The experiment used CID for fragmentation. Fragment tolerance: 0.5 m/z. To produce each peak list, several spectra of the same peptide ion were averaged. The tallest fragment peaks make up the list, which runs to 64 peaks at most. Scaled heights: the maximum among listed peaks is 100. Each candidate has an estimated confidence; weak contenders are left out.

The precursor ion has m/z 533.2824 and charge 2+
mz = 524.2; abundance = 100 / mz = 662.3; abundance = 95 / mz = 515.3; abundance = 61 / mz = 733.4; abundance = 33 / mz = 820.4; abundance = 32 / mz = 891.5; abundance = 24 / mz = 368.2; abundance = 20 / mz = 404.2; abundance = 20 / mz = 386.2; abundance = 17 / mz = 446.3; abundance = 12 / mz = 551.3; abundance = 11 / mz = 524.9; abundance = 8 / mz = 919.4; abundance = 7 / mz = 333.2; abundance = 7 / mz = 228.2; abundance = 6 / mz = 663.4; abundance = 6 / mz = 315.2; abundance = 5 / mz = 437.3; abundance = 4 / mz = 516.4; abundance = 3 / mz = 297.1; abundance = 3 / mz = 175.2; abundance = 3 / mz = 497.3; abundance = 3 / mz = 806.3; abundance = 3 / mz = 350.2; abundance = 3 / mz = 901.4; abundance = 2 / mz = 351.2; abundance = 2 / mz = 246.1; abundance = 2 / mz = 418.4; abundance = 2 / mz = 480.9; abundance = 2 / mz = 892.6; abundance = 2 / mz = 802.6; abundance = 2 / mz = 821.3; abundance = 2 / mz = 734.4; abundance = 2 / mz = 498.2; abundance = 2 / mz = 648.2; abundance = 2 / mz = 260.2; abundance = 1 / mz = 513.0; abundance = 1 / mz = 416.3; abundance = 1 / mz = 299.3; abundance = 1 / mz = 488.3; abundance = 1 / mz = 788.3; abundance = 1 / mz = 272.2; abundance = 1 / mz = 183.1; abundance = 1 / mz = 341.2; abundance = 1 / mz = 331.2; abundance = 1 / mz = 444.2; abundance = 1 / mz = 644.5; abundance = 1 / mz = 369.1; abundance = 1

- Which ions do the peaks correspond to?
  260.2: y2 +LK; 331.2: y3 +A; 418.4: y4 +S; 515.3: y5 +P; 662.3: y6 +F; 733.4: y7 +A; 820.4: y8 +S; 891.5: y9 +A; 446.3: y9++; 175.2: b2 +SS; 246.1: b3 +A; 333.2: b4 +S; 404.2: b5 +A; 551.3: b6 +F; 806.3: b9 +PSA; 919.4: b10 +L; 497.3: y5-H2O; 437.3: y9-H2O++; 480.9: y10-H2O++; 228.2: b3-H2O; 315.2: b4-H2O; 386.2: b5-H2O; 901.4: b10-H2O; 524.2: parent-H2O++; 516.4: y5 13C; 663.4: y6 13C; 734.4: y7 13C; 821.3: y8 13C; 892.6: y9 13C

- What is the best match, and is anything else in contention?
  SSASAFPSALK 0.99

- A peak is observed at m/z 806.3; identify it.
  That's b9 at m/z 806.3, in other words the first 9 residues (SSASAFPSA), charge 1+.

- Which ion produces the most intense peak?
  The m/z 524.2 peak is parent-H2O++, meaning the whole peptide after loss of water.

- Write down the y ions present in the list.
  y2, y3, y4, y5, y6, y7, y8 and y9.